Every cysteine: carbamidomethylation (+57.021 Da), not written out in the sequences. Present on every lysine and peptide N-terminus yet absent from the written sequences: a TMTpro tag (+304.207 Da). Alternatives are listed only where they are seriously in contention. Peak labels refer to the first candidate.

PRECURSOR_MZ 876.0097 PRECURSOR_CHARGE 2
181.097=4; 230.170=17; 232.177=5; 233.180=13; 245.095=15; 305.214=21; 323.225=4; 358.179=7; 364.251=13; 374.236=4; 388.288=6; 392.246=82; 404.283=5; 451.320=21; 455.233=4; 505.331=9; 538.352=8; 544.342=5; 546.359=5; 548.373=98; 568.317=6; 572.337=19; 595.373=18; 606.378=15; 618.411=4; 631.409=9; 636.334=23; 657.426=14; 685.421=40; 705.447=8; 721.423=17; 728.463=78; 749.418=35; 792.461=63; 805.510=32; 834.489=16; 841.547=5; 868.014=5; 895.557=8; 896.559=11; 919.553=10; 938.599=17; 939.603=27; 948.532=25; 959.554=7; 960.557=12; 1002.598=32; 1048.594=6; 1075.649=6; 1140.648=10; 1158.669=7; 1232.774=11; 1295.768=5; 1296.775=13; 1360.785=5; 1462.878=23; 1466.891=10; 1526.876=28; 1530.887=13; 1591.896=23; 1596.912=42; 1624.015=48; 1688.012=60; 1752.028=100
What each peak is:
y1	451.320
y2	548.373
y4	792.461
y6	1002.598
b1	392.246
b3	636.334
b4	749.418
b6	959.554
y3-CH4SO	631.409
y4-CH4SO	728.463
y5-CH4SO	841.547
y6-CH4SO	938.599
y9-CH4SO	1295.768
b3-CH4SO	572.337
b4-CH4SO	685.421
b6-CH4SO	895.557
a1	364.251
a4	721.423
internal PM(ox)I	358.179
internal PM(ox)IP	455.233
internal PM(ox)IPL	568.317
whole tag	305.214
Top candidate: SPM(ox)IPLPM(ox)PK
Reliability: very strong
Lower-ranked matches: n/a
Mods: oxidation on M3 and oxidation on M8; Molecular formula: C67[13C]14H137N13[15N]4O20S2; Precursor mass error: +1.7 ppm; Explained intensity: 46%; Bonds covered: 6 of 9; Measured neutral mass: 1750.005 Da; Order taken from the database: P2-M3, P5-L6, P7-M8

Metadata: Species sampled: Python bivittatus. Sample conditions: material: heart ventricle tissue; mixed: pooled feeding timepoints (TMT multiplex). Protease: trypsin. Acquisition was done on Q Exactive HF-X. Fragment peaks have been charge-reduced to 1+ wherever their charge could be determined.